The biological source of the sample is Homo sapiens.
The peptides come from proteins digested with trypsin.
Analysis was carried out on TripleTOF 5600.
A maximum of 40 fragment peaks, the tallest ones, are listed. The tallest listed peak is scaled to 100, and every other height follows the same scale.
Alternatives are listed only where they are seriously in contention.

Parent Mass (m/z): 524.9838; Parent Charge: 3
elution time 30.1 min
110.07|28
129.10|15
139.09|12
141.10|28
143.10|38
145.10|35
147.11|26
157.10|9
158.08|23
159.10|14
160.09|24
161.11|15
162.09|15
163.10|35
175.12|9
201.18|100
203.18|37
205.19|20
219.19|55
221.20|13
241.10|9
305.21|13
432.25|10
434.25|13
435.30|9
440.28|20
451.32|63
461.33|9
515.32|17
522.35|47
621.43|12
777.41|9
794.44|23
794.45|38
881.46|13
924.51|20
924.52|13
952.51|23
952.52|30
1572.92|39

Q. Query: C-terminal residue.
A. The residue is lysine (K).

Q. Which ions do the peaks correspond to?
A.
- 451.32: y1 +K(itraq8)
- 522.35: y2 +A
- 621.43: y3 +V
- 794.45: b4
- 881.46: b5 +S
- 952.51: b6 +A
- 515.32: b2-NH3
- 777.41: b4-NH3
- 924.52: a6
- 1572.92: p
- 305.21: cleaved tag

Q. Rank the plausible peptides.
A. (itraq8)-RAFDSAVAK(itraq8) (high, 99%)

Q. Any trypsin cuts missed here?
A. 1, C-terminal to R1.

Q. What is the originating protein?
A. MICOS complex subunit MIC60 (IMMT, Q16891), residues 443 to 451.

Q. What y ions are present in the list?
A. y1, y2 and y3.

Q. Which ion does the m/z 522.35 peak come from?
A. At m/z 522.35 the ion is y2, which denotes the last 2 residues (AK), charge 1+.